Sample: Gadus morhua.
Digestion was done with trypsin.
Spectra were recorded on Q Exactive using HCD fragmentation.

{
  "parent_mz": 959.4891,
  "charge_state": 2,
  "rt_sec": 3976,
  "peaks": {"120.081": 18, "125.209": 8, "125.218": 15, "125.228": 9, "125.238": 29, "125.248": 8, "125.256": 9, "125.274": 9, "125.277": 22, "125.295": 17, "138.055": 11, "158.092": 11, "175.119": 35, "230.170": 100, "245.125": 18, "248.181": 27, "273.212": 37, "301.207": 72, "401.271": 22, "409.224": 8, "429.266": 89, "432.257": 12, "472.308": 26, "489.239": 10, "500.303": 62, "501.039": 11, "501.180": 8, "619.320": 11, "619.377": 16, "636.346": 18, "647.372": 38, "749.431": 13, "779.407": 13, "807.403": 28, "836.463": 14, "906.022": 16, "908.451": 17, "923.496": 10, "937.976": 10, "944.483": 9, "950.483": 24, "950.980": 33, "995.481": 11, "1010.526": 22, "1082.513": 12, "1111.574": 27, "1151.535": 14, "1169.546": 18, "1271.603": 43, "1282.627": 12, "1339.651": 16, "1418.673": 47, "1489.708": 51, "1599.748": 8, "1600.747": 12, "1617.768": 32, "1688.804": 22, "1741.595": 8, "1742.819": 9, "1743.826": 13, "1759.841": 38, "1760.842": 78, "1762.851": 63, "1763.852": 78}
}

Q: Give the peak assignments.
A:
y1 +R 175.119
y4 +GLS 432.257
y6 +GF 636.346
y7 +L 749.431
y8 +S 836.463
y9 +S 923.496
y10 +S 1010.526
y11 +T 1111.574
y12 +C(cam) 1271.603
y13 +F 1418.673
y14 +A 1489.708
y15 +Q 1617.768
b1 +(tmt)-A 301.207
b2 +Q 429.266
b3 +A 500.303
b4 +F 647.372
b5 +C(cam) 807.403
b6 +T 908.451
b7 +S 995.481
b8 +S 1082.513
b9 +S 1169.546
b10 +L 1282.627
b11 +G 1339.651
y1-NH3 158.092
y2-NH3 245.125
y6-NH3 619.320
y15-H2O 1599.748
y15-NH3 1600.747
b9-H2O 1151.535
a1 273.212
a2 401.271
a3 472.308
a4 619.377
a5 779.407
precursor-H2O²⁺ 950.483
precursor-NH3²⁺ 950.980
immonium F 120.081
tag ion 230.170

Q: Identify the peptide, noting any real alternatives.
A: (tmt)-AQAFC(cam)TSSSLGFGLSR - 99%

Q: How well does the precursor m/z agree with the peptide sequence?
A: The calculated m/z comes out at 959.4881, for an error of +1.0 ppm.

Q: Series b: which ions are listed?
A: b1, b2, b3, b4, b5, b6, b7, b8, b9, b10 and b11.